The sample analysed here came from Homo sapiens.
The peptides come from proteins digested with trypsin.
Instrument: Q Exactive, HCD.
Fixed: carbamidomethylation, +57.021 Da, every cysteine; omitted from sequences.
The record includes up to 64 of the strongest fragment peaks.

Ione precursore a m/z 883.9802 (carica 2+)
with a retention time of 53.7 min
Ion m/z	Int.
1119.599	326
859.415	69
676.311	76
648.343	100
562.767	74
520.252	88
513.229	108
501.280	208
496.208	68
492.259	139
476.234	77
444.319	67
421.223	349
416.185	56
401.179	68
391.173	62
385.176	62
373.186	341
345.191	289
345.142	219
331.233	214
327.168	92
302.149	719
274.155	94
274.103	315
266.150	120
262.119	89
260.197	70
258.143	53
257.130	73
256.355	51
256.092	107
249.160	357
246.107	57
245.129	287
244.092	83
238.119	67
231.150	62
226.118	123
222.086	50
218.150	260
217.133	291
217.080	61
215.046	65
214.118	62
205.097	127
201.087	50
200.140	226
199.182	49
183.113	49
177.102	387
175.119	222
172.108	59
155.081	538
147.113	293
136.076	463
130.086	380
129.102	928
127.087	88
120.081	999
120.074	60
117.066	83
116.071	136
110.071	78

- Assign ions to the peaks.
  120.081 Imm-F; 129.102 y1-H2O+; 130.086 y1-NH3+; 136.076 Imm-Y; 147.113 y1+; 200.140 y2-H2O+; 217.133 a2+; 218.150 y2+; 245.129 b2+; 274.155 a3+; 302.149 b3+; 331.233 y3+; 373.186 int(PGFA); 444.319 y4+; 492.259 a5+; 501.280 int(PGFAK); 513.229 int(PGTEQ); 520.252 b5+; 648.343 b6+; 1119.599 y10+

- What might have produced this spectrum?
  {"FPGFAKPGTEQYLLAK": 0.98}

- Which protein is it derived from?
  Sorting nexin-9 (SNX9, Q9Y5X1), residues 208 to 223.

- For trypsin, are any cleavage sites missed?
  Zero missed sites.

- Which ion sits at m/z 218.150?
  The ion observed at m/z 218.150 is y2+. It represents the last 2 residues (AK), charge 1+.